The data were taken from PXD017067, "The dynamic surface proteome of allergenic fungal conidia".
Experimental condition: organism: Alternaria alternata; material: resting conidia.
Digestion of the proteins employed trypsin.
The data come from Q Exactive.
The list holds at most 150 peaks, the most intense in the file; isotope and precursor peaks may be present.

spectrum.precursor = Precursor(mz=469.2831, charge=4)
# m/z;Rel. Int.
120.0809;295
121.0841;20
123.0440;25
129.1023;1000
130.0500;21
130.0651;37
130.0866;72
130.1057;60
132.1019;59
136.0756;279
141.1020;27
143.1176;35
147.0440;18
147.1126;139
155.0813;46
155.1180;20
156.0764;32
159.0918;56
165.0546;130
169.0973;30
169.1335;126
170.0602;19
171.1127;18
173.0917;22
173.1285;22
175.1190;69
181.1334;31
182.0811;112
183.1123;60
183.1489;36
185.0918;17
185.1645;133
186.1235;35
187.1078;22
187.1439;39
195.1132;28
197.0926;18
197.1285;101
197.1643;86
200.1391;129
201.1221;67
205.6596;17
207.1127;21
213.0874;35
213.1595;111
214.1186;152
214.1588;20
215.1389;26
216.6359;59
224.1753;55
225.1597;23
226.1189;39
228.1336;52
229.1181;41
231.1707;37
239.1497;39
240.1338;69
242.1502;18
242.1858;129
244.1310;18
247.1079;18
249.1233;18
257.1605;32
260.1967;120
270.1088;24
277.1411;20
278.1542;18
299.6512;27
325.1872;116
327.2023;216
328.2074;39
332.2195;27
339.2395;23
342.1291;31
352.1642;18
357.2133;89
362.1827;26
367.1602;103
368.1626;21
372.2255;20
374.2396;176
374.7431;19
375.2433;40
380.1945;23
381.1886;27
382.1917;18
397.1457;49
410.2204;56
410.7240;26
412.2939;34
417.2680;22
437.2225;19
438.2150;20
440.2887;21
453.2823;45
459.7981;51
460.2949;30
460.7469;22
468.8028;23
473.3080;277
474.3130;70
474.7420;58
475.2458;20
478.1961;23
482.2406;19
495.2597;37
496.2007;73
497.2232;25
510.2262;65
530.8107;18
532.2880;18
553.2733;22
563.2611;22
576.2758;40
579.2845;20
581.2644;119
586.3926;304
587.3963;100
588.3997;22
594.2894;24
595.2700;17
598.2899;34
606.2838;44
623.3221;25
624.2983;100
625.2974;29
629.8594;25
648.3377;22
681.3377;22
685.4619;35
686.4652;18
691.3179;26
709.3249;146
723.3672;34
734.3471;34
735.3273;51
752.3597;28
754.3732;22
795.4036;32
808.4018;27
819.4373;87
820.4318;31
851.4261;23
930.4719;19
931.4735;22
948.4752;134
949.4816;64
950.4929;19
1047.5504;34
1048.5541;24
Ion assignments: 147.1126 y1 +K, 260.1967 y2 +I, 374.2396 y3 +N, 473.3080 y4 +V, 586.3926 y5 +L, 685.4619 y6 +V, 242.1858 b2 +KI, 339.2395 b3 +P, 530.8107 b10^2+, 129.1023 y1-H2O, 130.0866 y1-NH3, 357.2133 y3-NH3, 224.1753 b2-H2O, 225.1597 b2-NH3, 375.2433 y3 isotope, 474.3130 y4 isotope, 587.3963 y5 isotope, 588.3997 y5 2nd isotope, 686.4652 y6 isotope
Interpretation: KIPVQKPGPDEVLVNIK - 0.99
PTMs: none | Chemical formula: C86H148N22O24 | Intensity explained: 31% | Bond coverage: 9 of 16 | Protein match: alcohol dehydrogenase (AA0117_g6500, A0A177DK14) | Position in protein: 24-40 | Precursor neutral mass: 1873.103 Da